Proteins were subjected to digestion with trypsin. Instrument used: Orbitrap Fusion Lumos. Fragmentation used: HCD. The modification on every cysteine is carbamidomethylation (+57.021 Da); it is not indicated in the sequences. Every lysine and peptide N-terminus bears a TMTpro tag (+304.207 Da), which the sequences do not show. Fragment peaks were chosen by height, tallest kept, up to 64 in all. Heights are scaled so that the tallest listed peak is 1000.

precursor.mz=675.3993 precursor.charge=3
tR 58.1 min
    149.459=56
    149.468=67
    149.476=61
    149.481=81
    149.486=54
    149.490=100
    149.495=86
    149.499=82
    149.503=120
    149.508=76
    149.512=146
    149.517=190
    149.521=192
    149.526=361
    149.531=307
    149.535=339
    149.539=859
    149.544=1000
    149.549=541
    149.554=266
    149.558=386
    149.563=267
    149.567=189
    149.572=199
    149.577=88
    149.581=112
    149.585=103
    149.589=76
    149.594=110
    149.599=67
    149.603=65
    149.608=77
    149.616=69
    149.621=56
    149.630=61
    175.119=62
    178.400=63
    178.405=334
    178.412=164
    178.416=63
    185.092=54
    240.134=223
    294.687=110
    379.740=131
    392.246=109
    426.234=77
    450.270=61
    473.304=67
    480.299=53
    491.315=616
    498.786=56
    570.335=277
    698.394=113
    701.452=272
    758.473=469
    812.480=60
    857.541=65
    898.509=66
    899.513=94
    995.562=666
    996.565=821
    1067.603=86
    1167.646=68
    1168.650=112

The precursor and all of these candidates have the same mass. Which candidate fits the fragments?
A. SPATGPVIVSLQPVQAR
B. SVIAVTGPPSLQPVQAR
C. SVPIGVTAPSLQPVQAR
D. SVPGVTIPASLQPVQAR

It is C, SVPIGVTAPSLQPVQAR. Matching the b and y ions to the spectrum gives 5 for A, 7 for B, 11 for C and 6 for D.

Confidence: very strong, 99%
Matched peaks: y1 (175.119); b1 (392.246); PSLQ internal (426.234); b2-H2O (473.304); b2 (491.315); y5 (570.335); y6 (698.394); b4 (701.452); b5 (758.473); b6 (857.541); y8 (898.509); y9 (995.562); y9 isotope (996.565); y11 (1167.646)